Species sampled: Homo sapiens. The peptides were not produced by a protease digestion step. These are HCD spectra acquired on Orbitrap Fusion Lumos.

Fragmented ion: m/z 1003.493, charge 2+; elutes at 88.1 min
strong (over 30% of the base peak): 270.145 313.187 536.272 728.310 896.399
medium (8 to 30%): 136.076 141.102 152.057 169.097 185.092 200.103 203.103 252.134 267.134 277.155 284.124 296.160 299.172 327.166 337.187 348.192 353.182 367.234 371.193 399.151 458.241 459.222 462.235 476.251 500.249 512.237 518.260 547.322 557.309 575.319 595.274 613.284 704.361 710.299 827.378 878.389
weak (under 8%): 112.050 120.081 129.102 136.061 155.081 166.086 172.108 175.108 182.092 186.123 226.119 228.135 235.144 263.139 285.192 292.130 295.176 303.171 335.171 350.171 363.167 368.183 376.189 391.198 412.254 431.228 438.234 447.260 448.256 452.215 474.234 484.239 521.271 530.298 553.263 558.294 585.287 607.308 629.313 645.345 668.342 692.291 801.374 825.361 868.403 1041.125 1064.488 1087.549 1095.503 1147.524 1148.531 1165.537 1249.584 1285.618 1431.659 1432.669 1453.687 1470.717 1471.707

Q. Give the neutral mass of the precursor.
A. 2004.971 Da [(m/z − 1.00728) × 2].

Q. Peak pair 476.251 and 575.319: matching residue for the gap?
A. The interval measures 99.068 and matches valine (V), residue mass 99.068.

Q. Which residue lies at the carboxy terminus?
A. Phenylalanine [F].

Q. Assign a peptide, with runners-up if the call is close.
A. QAIYVPADDLTDPAPATTF [very strong]

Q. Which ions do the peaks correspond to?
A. 120.081 immonium F | 136.076 immonium Y | 166.086 y1 | 172.108 a2 | 182.092 b2-H2O | 200.103 b2 | 252.134 int PAT-H2O | 267.134 y2 | 270.145 int PAT | 284.124 int PAD | 285.192 a3 | 295.176 b3-H2O | 296.160 b3-NH3 | 313.187 b3 | 337.187 int PAPA | 348.192 int AIY | 350.171 y3-H2O | 368.183 y3 | 371.193 int PATT | 399.151 int PADD | 431.228 int YVPA | 438.234 int PAPAT | 447.260 int AIYV | 448.256 a4 | 458.241 b4-H2O | 459.222 b4-NH3 | 476.251 b4 | 512.237 int PADDL | 518.260 y5-H2O | 536.272 y5 | 547.322 a5 | 557.309 b5-H2O | 558.294 b5-NH3 | 575.319 b5 | 607.308 y6 | 613.284 int PADDLT | 704.361 y7 | 801.374 y8-H2O | 1431.659 y14 | 1432.669 y14 isotope | 1453.687 b14-NH3 | 1470.717 b14

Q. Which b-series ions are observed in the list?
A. b2, b3, b4, b5 and b14.

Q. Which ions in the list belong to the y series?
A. y1, y2, y3, y5, y6, y7 and y14.